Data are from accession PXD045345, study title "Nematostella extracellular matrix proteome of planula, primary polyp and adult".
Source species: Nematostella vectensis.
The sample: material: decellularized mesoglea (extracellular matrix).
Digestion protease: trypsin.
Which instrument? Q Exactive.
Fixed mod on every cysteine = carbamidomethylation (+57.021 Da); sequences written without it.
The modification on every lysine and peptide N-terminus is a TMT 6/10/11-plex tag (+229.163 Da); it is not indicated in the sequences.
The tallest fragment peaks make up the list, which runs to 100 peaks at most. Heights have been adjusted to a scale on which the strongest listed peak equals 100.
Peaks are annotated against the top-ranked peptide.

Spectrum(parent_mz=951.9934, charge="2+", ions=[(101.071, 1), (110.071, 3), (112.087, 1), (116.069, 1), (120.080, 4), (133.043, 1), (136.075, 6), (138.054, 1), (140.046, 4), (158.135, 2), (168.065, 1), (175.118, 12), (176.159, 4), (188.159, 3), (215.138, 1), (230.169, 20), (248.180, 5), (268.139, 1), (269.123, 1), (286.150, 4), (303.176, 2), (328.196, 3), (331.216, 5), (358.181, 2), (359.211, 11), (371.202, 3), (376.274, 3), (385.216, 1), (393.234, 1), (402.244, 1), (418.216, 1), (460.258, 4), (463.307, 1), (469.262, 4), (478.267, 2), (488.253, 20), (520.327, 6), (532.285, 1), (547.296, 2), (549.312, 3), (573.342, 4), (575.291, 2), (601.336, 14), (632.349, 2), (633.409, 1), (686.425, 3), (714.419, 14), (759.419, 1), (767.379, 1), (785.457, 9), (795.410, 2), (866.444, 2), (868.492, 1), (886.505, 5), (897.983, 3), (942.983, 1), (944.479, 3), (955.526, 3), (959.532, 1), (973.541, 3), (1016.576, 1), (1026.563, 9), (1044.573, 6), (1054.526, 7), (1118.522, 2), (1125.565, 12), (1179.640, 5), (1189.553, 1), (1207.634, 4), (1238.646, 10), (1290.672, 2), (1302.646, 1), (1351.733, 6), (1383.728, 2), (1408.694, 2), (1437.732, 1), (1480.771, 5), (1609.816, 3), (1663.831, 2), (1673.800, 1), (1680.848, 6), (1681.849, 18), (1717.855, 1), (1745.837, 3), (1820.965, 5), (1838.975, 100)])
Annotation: 175.118: y1 +R, 303.176: y2 +Q, 402.244: y3 +V, 549.312: y4 +F, 1118.522: y9, 1189.553: y10 +A, 1302.646: y11 +L, 359.211: b1 +E, 488.253: b2 +E, 601.336: b3 +L, 714.419: b4 +L, 785.457: b5 +A, 886.505: b6 +T, 973.541: b7 +S, 1044.573: b8 +A, 1207.634: b9 +Y, 286.150: y2-17, 385.216: y3-17, 532.285: y4-17, 632.349: y5-64, 795.410: y6-64, 866.444: y7-64, 1054.526: y9-64, 1125.565: y10-64, 1238.646: y11-64, 1351.733: y12-64, 1480.771: y13-64, 868.492: b6-18, 955.526: b7-18, 1026.563: b8-18, 1290.672: b10-64, 1437.732: b11-64, 331.216: a1, 460.258: a2, 573.342: a3, 686.425: a4, 1016.576: a8, 1179.640: a9, 942.983: parent-18^2+, 101.071: imm(Q), 112.087: imm(R-17), 120.080: imm(F), 136.075: imm(Y), 230.169: cleaved tag
Possible peptides:
1. EELLATSAYM[+15.9949]FVQR | 99%
Chemical formula: C82[13C]4H136N19[15N]O26S
Theoretical neutral mass: 1901.9760 Da
Precursor error: -2.0 ppm
Bond coverage: 13 of 13
Source protein: Propionyl-CoA carboxylase alpha chain, mitochondrial (NEMVEDRAFT_v1g171935, A7SLP5)
Residues: 499-512
Protein's organism: Nematostella vectensis
Order not fixed by the main ion series: none